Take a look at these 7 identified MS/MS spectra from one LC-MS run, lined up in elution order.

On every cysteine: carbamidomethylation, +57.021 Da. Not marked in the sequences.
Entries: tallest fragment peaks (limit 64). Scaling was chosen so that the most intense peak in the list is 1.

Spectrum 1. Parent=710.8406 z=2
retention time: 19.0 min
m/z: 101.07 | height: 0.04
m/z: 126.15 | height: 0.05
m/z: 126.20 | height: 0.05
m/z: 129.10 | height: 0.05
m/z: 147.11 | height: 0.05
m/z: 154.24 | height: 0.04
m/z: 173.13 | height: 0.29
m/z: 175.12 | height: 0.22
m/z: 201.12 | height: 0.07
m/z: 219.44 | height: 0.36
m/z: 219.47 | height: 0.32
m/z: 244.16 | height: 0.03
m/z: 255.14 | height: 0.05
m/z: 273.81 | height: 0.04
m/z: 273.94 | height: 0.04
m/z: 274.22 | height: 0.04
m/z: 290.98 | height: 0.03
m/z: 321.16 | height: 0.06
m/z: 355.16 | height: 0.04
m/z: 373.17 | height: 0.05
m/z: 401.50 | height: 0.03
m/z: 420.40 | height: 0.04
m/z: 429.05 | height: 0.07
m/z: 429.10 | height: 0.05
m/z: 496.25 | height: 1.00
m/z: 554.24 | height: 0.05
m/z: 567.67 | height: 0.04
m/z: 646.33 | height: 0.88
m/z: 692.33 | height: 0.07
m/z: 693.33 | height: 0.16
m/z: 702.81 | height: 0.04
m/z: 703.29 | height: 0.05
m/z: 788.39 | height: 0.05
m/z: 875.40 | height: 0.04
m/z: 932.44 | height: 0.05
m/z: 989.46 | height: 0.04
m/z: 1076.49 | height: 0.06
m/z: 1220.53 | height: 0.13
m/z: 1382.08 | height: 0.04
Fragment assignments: y1+ = 147.11, y9+ = 788.39, y11+ = 932.44, y12+ = 989.46, y13+ = 1076.49, y15+ = 1220.53, b2+ = 201.12, y1-H2O+ = 129.10, a2+ = 173.13, imm. Q = 101.07
Top candidate: TVGSSGGSGGGGGQEVK
Match confidence: highly likely
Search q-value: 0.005

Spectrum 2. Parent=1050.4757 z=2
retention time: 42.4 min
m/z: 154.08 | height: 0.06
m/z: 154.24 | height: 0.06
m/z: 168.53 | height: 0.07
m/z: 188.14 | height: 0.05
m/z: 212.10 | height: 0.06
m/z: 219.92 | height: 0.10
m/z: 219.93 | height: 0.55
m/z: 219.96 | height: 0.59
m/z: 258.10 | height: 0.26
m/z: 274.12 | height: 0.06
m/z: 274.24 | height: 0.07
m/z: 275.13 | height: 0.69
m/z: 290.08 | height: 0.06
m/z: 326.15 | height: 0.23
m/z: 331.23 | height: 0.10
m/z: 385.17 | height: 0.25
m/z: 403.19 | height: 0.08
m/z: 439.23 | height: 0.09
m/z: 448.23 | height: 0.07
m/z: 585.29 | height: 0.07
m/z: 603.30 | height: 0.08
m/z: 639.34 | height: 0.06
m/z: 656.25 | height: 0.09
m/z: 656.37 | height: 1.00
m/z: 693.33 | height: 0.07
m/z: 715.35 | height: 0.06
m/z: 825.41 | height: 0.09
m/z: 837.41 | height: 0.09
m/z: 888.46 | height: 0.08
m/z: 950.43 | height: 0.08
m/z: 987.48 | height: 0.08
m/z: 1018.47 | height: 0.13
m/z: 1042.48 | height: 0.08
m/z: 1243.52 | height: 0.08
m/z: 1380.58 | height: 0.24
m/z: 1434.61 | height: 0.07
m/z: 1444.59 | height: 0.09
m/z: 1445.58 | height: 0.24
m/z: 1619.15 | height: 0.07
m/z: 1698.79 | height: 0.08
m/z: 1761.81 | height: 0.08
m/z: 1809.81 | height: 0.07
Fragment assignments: y3+ = 331.23, y6+ = 656.37, y9+ = 987.48, b2+ = 275.13, b3+ = 403.19, b5+ = 603.30, b8+ = 950.43, b12+ = 1444.59, y6-NH3+ = 639.34, b3-H2O+ = 385.17, b5-H2O+ = 585.29, int. PNN = 326.15, int. PNNL = 439.23
Top candidate: HHQSIAEM(ox)YESDPNNLAK
Match confidence: highly likely
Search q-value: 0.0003

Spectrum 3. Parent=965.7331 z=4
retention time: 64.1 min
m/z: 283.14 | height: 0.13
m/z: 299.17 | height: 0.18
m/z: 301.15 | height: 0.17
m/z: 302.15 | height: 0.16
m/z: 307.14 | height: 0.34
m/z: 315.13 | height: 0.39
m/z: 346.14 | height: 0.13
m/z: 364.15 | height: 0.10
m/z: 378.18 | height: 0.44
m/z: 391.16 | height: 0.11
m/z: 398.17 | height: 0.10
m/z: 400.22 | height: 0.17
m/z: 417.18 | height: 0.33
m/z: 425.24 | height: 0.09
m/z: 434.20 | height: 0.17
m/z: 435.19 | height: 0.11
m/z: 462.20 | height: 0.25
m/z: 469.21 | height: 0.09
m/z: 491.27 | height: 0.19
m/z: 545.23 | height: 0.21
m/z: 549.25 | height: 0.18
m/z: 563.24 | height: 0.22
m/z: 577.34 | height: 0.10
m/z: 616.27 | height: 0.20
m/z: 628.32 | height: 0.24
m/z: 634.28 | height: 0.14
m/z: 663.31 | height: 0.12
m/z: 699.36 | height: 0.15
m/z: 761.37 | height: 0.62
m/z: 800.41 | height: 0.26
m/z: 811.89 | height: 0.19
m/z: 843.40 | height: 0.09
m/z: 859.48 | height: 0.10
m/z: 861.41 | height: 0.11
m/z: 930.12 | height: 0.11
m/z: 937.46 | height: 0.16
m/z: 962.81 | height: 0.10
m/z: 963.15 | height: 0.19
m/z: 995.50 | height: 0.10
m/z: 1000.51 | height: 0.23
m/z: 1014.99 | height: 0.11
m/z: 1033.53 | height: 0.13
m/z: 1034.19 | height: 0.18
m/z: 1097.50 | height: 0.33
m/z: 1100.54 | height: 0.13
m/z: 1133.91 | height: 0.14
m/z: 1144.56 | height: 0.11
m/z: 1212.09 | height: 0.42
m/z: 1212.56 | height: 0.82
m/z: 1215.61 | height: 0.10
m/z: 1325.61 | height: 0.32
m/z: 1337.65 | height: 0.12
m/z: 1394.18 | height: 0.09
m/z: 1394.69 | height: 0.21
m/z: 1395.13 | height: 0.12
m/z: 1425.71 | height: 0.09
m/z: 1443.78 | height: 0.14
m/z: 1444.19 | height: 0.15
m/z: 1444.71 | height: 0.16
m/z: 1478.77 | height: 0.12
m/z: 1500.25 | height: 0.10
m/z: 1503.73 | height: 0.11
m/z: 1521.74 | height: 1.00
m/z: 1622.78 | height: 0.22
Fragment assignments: y2+ = 307.14, y3+ = 378.18, y4+ = 491.27, y5+ = 628.32, y6+ = 699.36, y7+ = 800.41, y8+ = 937.46, y9+ = 1097.50, y9++ = 549.25, y11+ = 1325.61, y11++ = 663.31, y13+ = 1521.74, y13++ = 761.37, y14+ = 1622.78, y14++ = 811.89, y22++ = 1212.09, y24++ = 1337.65, y25++ = 1394.18, y26+++ = 962.81, y27++ = 1500.25, y27+++ = 1000.51, y28+++ = 1033.53, b4+ = 315.13, b5+ = 462.20, b6+ = 563.24, b7+ = 634.28, b9+ = 861.41, y13-H2O+ = 1503.73, b6-H2O+ = 545.23, b7-H2O+ = 616.27, b9-H2O+ = 843.40, a5+ = 434.20, int. PGQ = 283.14, int. AQV = 299.17, int. TAQ = 301.15, int. DFT-H2O = 346.14, int. DFT = 364.15, int. TAQV = 400.22, int. PVLD = 425.24, int. ADFT = 435.19, y26+++ iso1 = 963.15, y25++ iso1 = 1394.69
Top candidate: GAADFTAQVIVLNHPGQIANGYTPVLDCHTAHIACK
Match confidence: almost certain
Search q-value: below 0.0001

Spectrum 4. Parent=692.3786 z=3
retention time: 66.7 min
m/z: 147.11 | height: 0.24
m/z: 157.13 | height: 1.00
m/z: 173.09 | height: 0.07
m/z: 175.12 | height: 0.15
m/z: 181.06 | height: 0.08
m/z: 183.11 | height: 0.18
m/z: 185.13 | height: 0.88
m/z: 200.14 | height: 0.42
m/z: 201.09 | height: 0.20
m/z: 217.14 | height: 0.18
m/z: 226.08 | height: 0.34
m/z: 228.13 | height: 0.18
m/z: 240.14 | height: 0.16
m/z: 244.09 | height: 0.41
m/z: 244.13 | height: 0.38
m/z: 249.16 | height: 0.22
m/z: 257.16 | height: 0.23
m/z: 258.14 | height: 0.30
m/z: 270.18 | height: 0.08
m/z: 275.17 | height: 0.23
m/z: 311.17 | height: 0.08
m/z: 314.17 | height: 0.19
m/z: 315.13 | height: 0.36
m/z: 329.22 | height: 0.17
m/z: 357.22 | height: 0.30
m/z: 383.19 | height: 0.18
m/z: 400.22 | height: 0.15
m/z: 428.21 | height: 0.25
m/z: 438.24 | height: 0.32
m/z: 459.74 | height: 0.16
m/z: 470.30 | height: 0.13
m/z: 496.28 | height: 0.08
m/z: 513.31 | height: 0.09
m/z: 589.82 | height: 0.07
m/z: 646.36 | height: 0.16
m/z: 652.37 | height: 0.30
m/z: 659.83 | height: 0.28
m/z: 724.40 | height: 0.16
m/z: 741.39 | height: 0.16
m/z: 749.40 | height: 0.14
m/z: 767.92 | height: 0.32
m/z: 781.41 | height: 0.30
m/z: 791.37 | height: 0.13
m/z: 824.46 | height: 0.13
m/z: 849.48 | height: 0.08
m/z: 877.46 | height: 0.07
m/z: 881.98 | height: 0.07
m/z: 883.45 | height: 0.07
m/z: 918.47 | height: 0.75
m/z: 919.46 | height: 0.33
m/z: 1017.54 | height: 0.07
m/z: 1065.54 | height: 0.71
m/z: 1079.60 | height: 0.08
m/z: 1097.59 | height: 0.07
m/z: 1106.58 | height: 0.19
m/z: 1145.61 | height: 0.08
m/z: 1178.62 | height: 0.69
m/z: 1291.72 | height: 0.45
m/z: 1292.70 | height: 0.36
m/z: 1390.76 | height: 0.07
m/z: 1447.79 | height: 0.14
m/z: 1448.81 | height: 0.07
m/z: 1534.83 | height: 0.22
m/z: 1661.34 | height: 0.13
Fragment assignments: y1+ = 147.11, y2+ = 275.17, y3+ = 438.24, y5+ = 652.37, y6+ = 781.41, y7+ = 918.47, y7++ = 459.74, y8+ = 1065.54, y9+ = 1178.62, y9++ = 589.82, y10+ = 1291.72, y10++ = 646.36, y11+ = 1390.76, y12+ = 1447.79, y12++ = 724.40, y13+ = 1534.83, y13++ = 767.92, y14++ = 824.46, b2+ = 185.13, b3+ = 314.17, b4+ = 428.21, y2-H2O+ = 257.16, y2-NH3+ = 258.14, a2+ = 157.13, a4+ = 400.22, int. AE-CO = 173.09, int. NI-CO = 200.14, int. AE = 201.09, int. EN-H2O = 226.08, int. NI = 228.13, int. EN = 244.09, int. SGV = 244.13, int. GVI = 270.18, int. AEN = 315.13, int. ISGV = 357.22
Top candidate: LAENISGVILFHETLYQK
Match confidence: almost certain
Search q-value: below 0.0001

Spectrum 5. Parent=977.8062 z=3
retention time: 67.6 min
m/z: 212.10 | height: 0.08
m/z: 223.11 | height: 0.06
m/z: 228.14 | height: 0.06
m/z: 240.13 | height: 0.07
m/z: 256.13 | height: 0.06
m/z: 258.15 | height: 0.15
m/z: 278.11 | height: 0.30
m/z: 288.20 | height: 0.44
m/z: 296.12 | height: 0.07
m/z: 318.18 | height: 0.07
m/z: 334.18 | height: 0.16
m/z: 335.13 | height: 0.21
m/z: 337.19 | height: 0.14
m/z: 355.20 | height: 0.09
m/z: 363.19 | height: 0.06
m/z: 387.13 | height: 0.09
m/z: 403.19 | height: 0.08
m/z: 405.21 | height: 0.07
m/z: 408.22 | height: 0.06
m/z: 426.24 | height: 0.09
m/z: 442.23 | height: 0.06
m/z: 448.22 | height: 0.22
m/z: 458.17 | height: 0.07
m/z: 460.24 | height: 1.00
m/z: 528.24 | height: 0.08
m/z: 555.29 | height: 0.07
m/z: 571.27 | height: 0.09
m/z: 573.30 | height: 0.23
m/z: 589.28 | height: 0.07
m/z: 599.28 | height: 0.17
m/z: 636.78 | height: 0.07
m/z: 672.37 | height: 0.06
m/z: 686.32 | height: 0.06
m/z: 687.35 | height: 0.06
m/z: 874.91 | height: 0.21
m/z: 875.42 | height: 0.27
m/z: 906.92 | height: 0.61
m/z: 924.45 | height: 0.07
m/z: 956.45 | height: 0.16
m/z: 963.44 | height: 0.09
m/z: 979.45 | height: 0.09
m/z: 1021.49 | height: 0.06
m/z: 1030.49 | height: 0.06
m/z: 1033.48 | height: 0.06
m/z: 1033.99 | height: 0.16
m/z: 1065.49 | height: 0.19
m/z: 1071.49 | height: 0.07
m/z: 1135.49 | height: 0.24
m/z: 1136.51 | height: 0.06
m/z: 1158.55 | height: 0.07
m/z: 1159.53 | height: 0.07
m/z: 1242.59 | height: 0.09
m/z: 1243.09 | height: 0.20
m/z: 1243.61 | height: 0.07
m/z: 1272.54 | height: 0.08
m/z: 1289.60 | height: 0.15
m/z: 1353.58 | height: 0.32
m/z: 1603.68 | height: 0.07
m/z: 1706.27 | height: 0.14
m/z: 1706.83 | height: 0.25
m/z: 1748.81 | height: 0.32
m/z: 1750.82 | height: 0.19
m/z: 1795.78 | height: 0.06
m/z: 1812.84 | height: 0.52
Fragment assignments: y3+ = 363.19, y4+ = 460.24, y5+ = 589.28, y8+ = 963.44, y10+ = 1135.49, y11+ = 1272.54, y11++ = 636.78, y16+ = 1812.84, y16++ = 906.92, y17++ = 956.45, y19++ = 1065.49, y21++ = 1158.55, y23++ = 1242.59, b3+ = 334.18, b4+ = 448.22, y2-H2O+ = 258.15, y4-H2O+ = 442.23, y5-H2O+ = 571.27, y10-CH4SO+ = 1071.49, y16-CH4SO+ = 1748.81, y16-NH3+ = 1795.78, y16-CH4SO++ = 874.91, y17-CH4SO++ = 924.45, y18-NH3++ = 1021.49, b5-NH3+ = 528.24, b6-NH3+ = 599.28, b7-NH3+ = 686.32, b20-NH3++ = 1033.48, int. NP = 212.10, int. PAS = 256.13, int. YN = 278.11, int. VAF = 318.18, int. GYN = 335.13, int. PASV = 355.20, int. SVAF = 405.21, int. PASVAF = 573.30, y16-CH4SO++ iso1 = 875.42, y23++ iso1 = 1243.09
Top candidate: IGYNPASVAFVPISGWHGDNM(ox)LEPSEK
Match confidence: highly likely
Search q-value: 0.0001

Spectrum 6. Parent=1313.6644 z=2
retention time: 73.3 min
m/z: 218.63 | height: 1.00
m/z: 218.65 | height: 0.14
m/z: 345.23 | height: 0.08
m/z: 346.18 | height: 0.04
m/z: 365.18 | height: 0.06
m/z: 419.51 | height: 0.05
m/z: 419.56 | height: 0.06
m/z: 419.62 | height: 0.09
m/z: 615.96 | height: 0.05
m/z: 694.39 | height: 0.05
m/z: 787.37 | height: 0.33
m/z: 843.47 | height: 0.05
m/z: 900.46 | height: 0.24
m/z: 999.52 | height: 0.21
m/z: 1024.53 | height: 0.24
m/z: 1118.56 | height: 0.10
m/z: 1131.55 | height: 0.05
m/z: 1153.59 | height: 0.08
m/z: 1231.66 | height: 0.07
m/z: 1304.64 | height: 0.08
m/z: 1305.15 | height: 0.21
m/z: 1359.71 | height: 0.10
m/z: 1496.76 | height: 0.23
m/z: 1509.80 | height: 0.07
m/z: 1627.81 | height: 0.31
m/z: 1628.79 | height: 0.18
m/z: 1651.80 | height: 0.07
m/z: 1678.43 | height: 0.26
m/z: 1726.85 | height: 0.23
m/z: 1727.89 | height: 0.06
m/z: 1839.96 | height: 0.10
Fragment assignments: y3+ = 345.23, y10+ = 1118.56, y11+ = 1231.66, y12+ = 1359.71, y13+ = 1496.76, y14+ = 1627.81, y15+ = 1726.85, y16+ = 1839.96, y18++ = 1024.53, b4+ = 365.18, b8+ = 787.37, b9+ = 900.46, b10+ = 999.52, p-H2O++ = 1304.64, p-NH3++ = 1305.15
Top candidate: (pyro)-QPGVVDAHLVMHQLTCNGVLEGIR
Match confidence: highly likely
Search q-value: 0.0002

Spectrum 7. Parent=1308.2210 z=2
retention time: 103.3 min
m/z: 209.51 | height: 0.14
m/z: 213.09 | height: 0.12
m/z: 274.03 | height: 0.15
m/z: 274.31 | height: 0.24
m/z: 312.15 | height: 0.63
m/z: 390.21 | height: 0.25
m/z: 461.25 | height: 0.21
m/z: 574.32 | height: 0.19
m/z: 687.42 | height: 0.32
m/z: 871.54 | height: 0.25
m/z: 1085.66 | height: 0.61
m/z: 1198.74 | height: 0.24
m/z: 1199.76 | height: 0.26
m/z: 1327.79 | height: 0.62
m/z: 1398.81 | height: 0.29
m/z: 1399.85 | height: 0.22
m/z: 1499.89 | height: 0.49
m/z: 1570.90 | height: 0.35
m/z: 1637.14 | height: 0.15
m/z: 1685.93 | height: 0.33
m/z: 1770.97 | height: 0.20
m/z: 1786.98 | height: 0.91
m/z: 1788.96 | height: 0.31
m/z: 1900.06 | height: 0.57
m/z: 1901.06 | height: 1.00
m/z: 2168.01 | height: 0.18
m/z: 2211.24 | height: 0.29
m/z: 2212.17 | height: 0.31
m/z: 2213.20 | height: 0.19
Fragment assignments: y3+ = 390.21, y4+ = 461.25, y5+ = 574.32, y6+ = 687.42, y8+ = 871.54, y10+ = 1085.66, y11+ = 1198.74, y12+ = 1327.79, y13+ = 1398.81, y14+ = 1499.89, y15+ = 1570.90, y16+ = 1685.93, y17+ = 1786.98, y18+ = 1900.06, y21+ = 2211.24, int. PD = 213.09, int. PDV = 312.15, y18+ iso1 = 1901.06
Top candidate: VGFTPDVLTDATAELTLALLLATNR
Match confidence: almost certain
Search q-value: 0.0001

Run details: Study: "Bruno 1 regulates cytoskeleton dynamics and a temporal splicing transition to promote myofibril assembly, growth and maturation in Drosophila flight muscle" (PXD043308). Taxonomy: Drosophila melanogaster. The study examines how the CELF family RNA-binding protein Bruno 1 (Bru1) controls myofibril assembly, growth and maturation and a developmental splicing transition in Drosophila indirect flight muscle. Whole-proteome label-free mass spectrometry compared control (w1118) and bru1 mutant (bru1M2) flight muscle at 72 h after puparium formation and in 1-day adults, with 4 biological replicates per genotype, alongside mRNA-Seq. Recorded for this sample: material: flight muscle. Proteolytic enzyme: trypsin. Fragment spectra were generated by HCD and measured on Q Exactive HF.